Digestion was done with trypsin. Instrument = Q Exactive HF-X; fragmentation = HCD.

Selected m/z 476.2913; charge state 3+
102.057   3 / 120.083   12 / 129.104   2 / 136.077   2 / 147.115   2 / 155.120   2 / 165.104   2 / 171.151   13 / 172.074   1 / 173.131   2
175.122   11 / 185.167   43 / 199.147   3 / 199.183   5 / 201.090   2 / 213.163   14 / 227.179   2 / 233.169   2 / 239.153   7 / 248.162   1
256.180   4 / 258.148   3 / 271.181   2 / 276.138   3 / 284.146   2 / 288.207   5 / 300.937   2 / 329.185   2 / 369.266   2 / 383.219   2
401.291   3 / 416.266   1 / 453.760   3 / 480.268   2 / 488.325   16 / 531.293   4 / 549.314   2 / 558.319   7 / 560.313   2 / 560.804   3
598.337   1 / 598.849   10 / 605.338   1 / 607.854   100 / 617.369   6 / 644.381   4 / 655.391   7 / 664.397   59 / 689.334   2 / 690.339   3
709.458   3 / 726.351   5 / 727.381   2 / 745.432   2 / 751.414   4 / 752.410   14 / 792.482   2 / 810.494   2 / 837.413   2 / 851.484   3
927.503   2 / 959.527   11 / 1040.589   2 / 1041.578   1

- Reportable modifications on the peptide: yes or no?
  Modifications to report: none.

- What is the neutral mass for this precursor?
  Computed: 1425.852 Da. Method: (m/z − 1.00728) × 3.

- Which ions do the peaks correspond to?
  607.85,y11^2
664.40,y12^2
185.17,a2
488.33,y4
213.16,b2
959.53,y9
175.12,y1
598.85,y11-H2O^2
655.39,y12-H2O^2
558.32,y10^2
617.37,y5
288.21,y2
199.18,internal LI-CO
256.18,internal VR
401.29,y3
102.06,immonium E
369.27,internal LVR
810.49,b8
271.18,y2-NH3
549.31,y10-H2O^2
792.48,b8-H2O
227.18,internal LI
480.27,y9^2

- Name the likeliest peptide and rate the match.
  - VLVRPSGTESLIR (firm)

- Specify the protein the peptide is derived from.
  Phosphoglucosamine mutase (glmM, A0ABS7V340, Leuconostoc gelidum), residues 414 to 426; it is shared, with other genes numbering 1.